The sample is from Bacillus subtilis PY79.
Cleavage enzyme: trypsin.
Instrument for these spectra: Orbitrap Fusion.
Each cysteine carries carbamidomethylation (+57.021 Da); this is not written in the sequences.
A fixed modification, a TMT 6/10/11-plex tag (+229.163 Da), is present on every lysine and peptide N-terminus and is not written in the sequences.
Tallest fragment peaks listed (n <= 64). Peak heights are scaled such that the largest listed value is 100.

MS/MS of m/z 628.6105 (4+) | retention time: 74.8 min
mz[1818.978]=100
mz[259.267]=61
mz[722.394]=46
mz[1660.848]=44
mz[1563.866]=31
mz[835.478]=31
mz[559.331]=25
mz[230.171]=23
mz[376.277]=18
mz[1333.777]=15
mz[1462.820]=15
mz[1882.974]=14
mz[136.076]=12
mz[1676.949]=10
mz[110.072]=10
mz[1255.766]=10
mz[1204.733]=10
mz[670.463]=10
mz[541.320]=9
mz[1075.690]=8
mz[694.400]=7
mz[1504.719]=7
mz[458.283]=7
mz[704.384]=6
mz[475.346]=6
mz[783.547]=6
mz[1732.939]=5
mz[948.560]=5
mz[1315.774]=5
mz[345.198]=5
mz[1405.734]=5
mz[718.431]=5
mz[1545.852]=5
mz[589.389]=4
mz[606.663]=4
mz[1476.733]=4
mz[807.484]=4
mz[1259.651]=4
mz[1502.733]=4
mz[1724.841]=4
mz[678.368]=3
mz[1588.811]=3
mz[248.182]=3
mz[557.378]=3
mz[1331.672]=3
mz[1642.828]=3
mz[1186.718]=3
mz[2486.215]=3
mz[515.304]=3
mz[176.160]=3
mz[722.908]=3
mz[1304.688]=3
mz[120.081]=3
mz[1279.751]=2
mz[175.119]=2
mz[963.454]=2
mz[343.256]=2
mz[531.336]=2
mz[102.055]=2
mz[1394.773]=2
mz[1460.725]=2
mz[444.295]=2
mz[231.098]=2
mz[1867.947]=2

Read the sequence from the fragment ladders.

In neutral form, the 4+ precursor at m/z 628.6105 has a mass of 2510.413 Da.

y series, C-terminal end first, starting from the mass of water plus a proton (19.018):
y1 376.277: +357.259 = K(+229.16)
y2 475.346: +99.069 = V
y3 589.389: +114.043 = N
y4 718.431: +129.042 = E
y5 1075.690: +357.259 = K(+229.16)
y6 1204.733: +129.043 = E
y7 1333.777: +129.044 = E
y8 1462.820: +129.043 = E
y9 1563.866: +101.046 = T
y10 1676.949: +113.083 = L/I
Mass difference, last y ion to MH+: 834.47 = unidentified residues

b series, N-terminal residue first, counted from a proton (1.007):
b1 345.198: +344.191 = D with the terminal +229.16
b2 458.283: +113.085 = L/I
b3 559.331: +101.048 = T
b4 722.394: +163.063 = Y
b5 835.478: +113.084 = L/I
b6 948.560: +113.082 = L/I

The match is the peptide DITYLLTEEEKENVK. Its calculated mass is 2510.409 Da. The ladders do not distinguish L from I.

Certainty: 99%
Ions assigned: 376.277 is y1 | 475.346 is y2 | 589.389 is y3 | 718.431 is y4 | 1075.690 is y5 | 1204.733 is y6 | 1333.777 is y7 | 1462.820 is y8 | 1563.866 is y9 | 1676.949 is y10 | 345.198 is b1 | 458.283 is b2 | 559.331 is b3 | 722.394 is b4 | 835.478 is b5 | 948.560 is b6 | 1186.718 is y6-H2O | 1315.774 is y7-H2O | 722.908 is y8-H2O^2 | 1545.852 is y9-H2O | 541.320 is b3-H2O | 704.384 is b4-H2O | 531.336 is a3 | 694.400 is a4 | 807.484 is a5 | 231.098 is internal-TE | 102.055 is imm. E | 136.076 is imm. Y | 230.171 is intact tag